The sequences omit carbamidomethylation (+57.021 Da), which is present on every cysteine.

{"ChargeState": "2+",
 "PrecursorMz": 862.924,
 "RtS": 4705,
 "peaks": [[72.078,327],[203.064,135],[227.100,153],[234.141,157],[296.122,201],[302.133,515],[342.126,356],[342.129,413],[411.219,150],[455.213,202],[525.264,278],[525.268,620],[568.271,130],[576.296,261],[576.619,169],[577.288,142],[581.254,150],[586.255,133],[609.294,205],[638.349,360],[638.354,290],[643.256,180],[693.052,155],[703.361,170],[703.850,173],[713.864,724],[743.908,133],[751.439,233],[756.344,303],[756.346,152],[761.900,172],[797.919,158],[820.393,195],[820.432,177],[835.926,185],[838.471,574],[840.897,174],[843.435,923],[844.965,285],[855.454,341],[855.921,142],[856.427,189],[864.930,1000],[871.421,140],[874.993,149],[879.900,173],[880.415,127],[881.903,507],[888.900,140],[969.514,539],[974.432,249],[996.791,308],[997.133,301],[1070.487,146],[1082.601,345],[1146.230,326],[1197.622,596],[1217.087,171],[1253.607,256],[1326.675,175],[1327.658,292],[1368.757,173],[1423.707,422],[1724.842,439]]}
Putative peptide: SDVPEDLMSLINTYK
Match probability: 99%
Other contenders: n/a
Modified residues: none; Matched intensity: 39%; Bonds covered: 11 of 14; Taxon: Cuniculiplasma divulgatum; Measured neutral mass: 1723.833 Da
Peak assignments: 203.06 b2 | 302.13 b3 | 342.13 internal-PED | 411.22 y3 | 455.21 internal-PEDL | 525.27 y4 | 586.26 internal-PEDLM | 638.35 y5 | 643.26 b6 | 703.36 y12-18^2 | 703.85 y12-17^2 | 751.44 y6 | 756.34 b7 | 761.90 y13^2 | 838.47 y7 | 969.51 y8 | 974.43 b9 | 1082.60 y9 | 1197.62 y10 | 1326.68 y11 | 1423.71 y12 | 1724.84 precursor

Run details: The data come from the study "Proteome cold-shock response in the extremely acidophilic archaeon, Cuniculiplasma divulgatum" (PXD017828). Source organism: Cuniculiplasma divulgatum. Recorded for this sample: strain: S5 (JCM 30642T); material: cells; medium: modified DSMZ medium 88. Proteolysis: trypsin.